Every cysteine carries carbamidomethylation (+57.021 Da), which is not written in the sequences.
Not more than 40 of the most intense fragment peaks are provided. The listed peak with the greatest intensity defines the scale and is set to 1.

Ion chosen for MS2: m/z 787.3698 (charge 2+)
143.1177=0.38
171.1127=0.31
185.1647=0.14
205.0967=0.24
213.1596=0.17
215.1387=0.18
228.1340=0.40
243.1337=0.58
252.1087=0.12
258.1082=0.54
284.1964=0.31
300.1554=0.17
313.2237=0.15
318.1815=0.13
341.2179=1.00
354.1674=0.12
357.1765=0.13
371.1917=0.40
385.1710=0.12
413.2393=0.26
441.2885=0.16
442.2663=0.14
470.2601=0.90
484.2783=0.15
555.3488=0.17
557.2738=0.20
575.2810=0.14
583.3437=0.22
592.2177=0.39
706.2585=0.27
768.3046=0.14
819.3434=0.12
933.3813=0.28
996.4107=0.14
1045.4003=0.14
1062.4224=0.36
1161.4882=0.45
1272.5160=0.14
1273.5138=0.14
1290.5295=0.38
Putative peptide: GIIEVENLNHCEF (near certain, 99%)
Calculated mass: 1572.7242 Da
Bond coverage: 8 of 12
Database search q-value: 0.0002
Source protein: Neuronal-specific septin-3 (SEPTIN3, Q9UH03)
Organism: Homo sapiens
Neutral mass: 1572.725 Da
Order not fixed by the main ion series: G1-I2, H10-F13
Assignments:
a2 143.1177
b2 171.1127
b3 284.1964
internal ENL 357.1765
b4 413.2393
y4 592.2177
y5 706.2585
y6 819.3434
y7 933.3813
y8-NH3 1045.4003
y8 1062.4224
y9 1161.4882
y10-H2O 1272.5160
y10-NH3 1273.5138
y10 1290.5295

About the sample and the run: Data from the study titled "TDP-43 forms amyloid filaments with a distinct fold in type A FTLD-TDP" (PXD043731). Taxon: Homo sapiens. The enzyme used for digestion was chymotrypsin. Instrument used: Orbitrap Eclipse. Fragmentation used: HCD.